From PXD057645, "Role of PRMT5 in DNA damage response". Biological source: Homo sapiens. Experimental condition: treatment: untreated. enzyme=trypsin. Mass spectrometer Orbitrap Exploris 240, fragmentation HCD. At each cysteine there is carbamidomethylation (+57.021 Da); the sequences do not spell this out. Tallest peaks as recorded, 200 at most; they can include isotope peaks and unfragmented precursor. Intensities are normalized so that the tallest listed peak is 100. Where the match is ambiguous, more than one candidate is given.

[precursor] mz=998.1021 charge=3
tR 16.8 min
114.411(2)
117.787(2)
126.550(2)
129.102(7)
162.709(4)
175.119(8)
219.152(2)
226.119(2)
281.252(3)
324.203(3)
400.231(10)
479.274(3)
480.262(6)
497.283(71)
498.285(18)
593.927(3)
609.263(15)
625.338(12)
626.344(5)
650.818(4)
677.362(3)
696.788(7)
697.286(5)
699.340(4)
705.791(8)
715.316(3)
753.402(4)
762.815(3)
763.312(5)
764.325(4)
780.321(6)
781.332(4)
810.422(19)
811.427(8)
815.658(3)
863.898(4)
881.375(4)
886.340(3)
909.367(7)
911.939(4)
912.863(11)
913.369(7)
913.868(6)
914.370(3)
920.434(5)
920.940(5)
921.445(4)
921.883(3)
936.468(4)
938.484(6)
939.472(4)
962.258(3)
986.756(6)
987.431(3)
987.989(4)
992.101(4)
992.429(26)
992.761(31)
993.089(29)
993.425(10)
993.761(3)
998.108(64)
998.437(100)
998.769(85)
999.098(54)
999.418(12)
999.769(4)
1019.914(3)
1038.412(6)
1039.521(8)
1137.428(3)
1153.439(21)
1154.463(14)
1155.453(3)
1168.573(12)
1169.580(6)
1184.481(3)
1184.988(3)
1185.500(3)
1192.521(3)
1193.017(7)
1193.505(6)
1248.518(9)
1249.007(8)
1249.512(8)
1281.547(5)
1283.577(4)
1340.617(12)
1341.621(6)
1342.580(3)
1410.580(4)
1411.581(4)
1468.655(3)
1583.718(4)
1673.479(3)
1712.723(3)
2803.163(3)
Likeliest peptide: [Gln->pyro-Glu]-QPREDGNEEDKENQGDETQGQQPPQR 0.99
Elemental formula: C118H182N40O52
Calculated monoisotopic mass: 2991.2827 Da
Precursor error: +0.6 ppm
Source protein: Y-box-binding protein 1 (YBX1, P67809)
Taxon: Homo sapiens
Neutral mass: 2991.284 Da
Fragment assignments: 175.119 (y1) | 226.119 (internal QP) | 400.231 (y3) | 479.274 (y4-H2O) | 480.262 (y4-NH3) | 497.283 (y4) | 498.285 (y4 M+1) | 609.263 (b5) | 625.338 (y5) | 626.344 (y5 M+1) | 696.788 (b12-H2O 2+) | 697.286 (b12-H2O 2+ M+1) | 705.791 (b12 2+) | 753.402 (y6) | 762.815 (b13 2+) | 763.312 (b7-NH3) | 780.321 (b7) | 810.422 (y7) | 811.427 (y7 M+1) | 881.375 (a8) | 909.367 (b8) | 912.863 (b16 2+) | 913.369 (b16 2+ M+1) | 913.868 (b16 2+ M+2) | 914.370 (b16 2+ M+3) | 920.434 (y16 2+) | 920.940 (y16 2+ M+1) | 921.445 (y16 2+ M+2) | 938.484 (y8) | 992.101 (precursor-H2O 3+) | 992.429 (precursor-NH3 3+) | 992.761 (precursor-NH3 3+ M+1) | 993.089 (precursor-NH3 3+ M+2) | 993.425 (precursor-NH3 3+ M+3) | 998.108 (precursor 3+) | 998.437 (precursor 3+ M+1) | 998.769 (precursor 3+ M+2) | 999.098 (precursor 3+ M+3) | 1038.412 (b9) | 1039.521 (y9) | 1153.439 (b10) | 1168.573 (y10) | 1169.580 (y10 M+1) | 1184.481 (b21 2+) | 1184.988 (b21 2+ M+1) | 1185.500 (b21 2+ M+2) | 1192.521 (y21 2+) | 1193.017 (y21 2+ M+1) | 1248.518 (b22 2+) | 1281.547 (b11) | 1283.577 (y11) | 1340.617 (y12) | 1341.621 (y12 M+1) | 1410.580 (b12) | 1411.581 (b12 M+1) | 1468.655 (y13)